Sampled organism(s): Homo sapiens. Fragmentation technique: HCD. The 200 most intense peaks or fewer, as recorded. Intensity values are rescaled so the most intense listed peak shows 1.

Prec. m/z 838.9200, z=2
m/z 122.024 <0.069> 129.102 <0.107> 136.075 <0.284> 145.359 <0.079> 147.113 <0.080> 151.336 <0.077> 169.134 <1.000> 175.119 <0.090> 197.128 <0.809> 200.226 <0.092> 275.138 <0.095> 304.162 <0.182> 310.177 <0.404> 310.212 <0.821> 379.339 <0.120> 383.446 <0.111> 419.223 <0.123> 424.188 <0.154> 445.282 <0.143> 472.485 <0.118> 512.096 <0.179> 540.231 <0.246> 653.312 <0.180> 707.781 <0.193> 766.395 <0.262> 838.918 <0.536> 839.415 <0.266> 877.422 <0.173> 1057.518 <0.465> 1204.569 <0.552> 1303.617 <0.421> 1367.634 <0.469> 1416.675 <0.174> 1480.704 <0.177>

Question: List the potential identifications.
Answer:
#1 PVLYM[Oxidation]YQLLDDYK (confidence 90%)

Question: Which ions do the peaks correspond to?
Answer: y1-H2O+ 129.102 | Y immonium 136.075 | y1+ 147.113 | a2+ 169.134 | b2+ 197.128 | y2+ 310.177 | b3+ 310.212 | int LYM[Oxidation] 424.188 | y4+ 540.231 | y5+ 653.312 | y6+ 766.395 | precursor++ 838.918 | precursor++ M+1 839.415 | y7-NH3+ 877.422 | y8+ 1057.518 | y9+ 1204.569 | y10-CH4SO+ 1303.617 | b11+ 1367.634 | y11+ 1480.704

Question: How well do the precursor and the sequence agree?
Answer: The error is +5.2 ppm, given a calculated m/z of 838.9156.